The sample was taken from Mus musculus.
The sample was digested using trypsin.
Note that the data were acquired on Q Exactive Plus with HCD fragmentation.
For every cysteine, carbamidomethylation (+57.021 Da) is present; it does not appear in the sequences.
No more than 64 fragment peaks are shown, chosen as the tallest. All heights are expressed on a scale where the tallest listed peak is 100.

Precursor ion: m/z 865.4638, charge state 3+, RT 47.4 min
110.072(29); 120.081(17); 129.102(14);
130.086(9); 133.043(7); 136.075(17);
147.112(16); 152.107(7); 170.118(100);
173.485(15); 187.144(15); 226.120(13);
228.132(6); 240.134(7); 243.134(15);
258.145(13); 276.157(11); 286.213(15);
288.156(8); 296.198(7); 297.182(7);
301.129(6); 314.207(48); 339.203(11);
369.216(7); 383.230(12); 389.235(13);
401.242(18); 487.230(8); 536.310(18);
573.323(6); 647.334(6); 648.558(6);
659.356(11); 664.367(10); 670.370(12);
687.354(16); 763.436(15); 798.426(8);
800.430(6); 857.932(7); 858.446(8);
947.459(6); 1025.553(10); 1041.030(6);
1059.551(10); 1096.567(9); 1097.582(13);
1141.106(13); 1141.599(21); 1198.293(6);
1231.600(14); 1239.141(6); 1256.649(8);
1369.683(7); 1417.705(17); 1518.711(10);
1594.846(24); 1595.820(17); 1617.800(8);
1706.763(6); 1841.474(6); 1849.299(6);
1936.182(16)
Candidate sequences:
  VK(hib)SLSVYHPQLAYCVVQFLEK [very likely, 90%]
Formula: C121H188N28O33S
Calculated mass: 2593.3614 Da
Precursor mass error: +3.1 ppm
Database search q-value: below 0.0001
Order not fixed by the main ion series: V1-K2, S5-H8, Q10-L11, A12-V15
Assignments: y1 +K at 147.112, y2 +E at 276.157, y3 +L at 389.235, y4 +F at 536.310, y5 +Q at 664.367, y6 +V at 763.436, y10 at 1256.649, y13 +PQL at 1594.846, y17 2+ at 1041.030, y19 2+ +SL at 1141.106, b2 +VK(hib) at 314.207, b3 +S at 401.242, b9 at 1097.582, y1-H2O at 129.102, y1-NH3 at 130.086, y2-H2O at 258.145, y5-NH3 at 647.334, y20-H2O 2+ at 1239.141, b2-H2O at 296.198, b2-NH3 at 297.182, b3-H2O at 383.230, b14-H2O 2+ at 857.932, a2 at 286.213, PQ internal at 226.120, VQ internal at 228.132, LE internal at 243.134, SLS internal at 288.156, YH internal at 301.129, PQL internal at 339.203, SVYH internal at 487.230, imm. H at 110.072, imm. F at 120.081, imm. C(cam) at 133.043, imm. Y at 136.075, y19 2+ isotope at 1141.599